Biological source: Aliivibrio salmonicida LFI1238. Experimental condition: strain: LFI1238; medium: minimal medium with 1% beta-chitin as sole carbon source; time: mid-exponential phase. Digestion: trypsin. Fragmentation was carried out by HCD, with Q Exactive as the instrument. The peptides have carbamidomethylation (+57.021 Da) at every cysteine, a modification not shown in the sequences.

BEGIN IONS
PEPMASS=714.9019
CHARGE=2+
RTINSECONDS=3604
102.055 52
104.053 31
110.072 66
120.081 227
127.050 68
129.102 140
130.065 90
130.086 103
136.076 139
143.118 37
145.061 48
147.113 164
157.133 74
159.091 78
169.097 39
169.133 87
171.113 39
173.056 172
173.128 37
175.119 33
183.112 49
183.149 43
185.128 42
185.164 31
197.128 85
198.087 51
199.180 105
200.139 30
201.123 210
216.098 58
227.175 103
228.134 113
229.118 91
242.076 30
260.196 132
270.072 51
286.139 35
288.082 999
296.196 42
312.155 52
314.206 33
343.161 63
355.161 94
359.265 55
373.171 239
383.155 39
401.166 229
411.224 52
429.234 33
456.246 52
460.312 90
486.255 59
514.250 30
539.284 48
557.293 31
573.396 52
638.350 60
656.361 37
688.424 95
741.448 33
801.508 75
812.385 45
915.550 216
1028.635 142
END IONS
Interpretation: N[Deamidated]GDIINLDITVIK
Estimated confidence: very strong, 98%
Chemical formula: C63H109N15O22; Monoisotopic mass: 1427.7872 Da; Precursor mass error: +1.5 ppm; Bond coverage: 11 of 12; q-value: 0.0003; Protein match: Methionine aminopeptidase (map, B6EK58); Position in protein: 100-112; Species: Aliivibrio salmonicida; Order not shown by the fragments: N1-G2
Ions assigned:
  129.102 y1-18
  130.086 y1-17
  145.061 a2
  147.113 y1
  173.056 b2
  173.128 internal TV-28
  183.112 internal TV-18
  199.180 internal II-28
  200.139 internal IN-28
  201.123 internal TV
  227.175 internal II
  228.134 internal IN
  229.118 internal DI
  260.196 y2
  270.072 b3-18
  286.139 internal GDI
  288.082 b3
  296.196 internal ITV-18
  314.206 internal ITV
  343.161 internal NLD
  359.265 y3
  373.171 a4
  383.155 b4-18
  401.166 b4
  429.234 internal DITV
  456.246 internal DIIN
  460.312 y4
  486.255 a5
  514.250 b5
  573.396 y5
  688.424 y6
  801.508 y7
  915.550 y8
  1028.635 y9